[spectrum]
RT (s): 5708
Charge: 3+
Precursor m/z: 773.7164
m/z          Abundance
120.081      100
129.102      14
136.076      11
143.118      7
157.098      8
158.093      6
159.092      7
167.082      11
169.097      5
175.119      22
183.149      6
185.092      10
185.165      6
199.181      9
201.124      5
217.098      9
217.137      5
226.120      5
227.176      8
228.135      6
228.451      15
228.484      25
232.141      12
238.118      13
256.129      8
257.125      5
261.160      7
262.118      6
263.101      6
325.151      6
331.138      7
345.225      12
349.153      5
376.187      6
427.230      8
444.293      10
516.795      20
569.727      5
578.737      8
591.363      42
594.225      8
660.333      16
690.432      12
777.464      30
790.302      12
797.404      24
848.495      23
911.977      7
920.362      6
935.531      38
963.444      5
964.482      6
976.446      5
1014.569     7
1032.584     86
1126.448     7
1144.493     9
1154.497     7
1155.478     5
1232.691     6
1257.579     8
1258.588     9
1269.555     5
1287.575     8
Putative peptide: GGFSFGNVEPASLPSASVFVLGR, carrying an aluminium ion in place of three protons (+23.958 Da) at an undetermined site
Estimated probability: 90%
From protein: Nuclear pore complex protein Nup153 (NUP153, P49790); Residues: 1080-1102
Interpreted peaks:
- 175.12: y1
- 232.14: y2
- 345.23: y3
- 444.29: y4
- 591.36: y5
- 690.43: y6
- 777.46: y7
- 848.50: y8
- 935.53: y9
- 1032.58: y10
- 516.80: y10²⁺
- 1232.69: y12
- 262.12: b3
- 349.15: b4
- 158.09: y1-NH3
- 1014.57: y10-H2O
- 331.14: b4-H2O
- 1269.56: b13-H2O
- 157.10: internal-PS-CO
- 167.08: internal-PS-H2O
- 169.10: internal-PA
- 185.09: internal-PS
- 201.12: internal-SL
- 238.12: internal-PAS-H2O
- 256.13: internal-PAS
- 120.08: Imm-F

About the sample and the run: Organism of origin: Homo sapiens. Sample conditions: strain: HEK-293T; material: nuclear extract; extract: mNeonGreen-Trap immunoprecipitation. The protease used was trypsin. Setup: Orbitrap Exploris 480, HCD.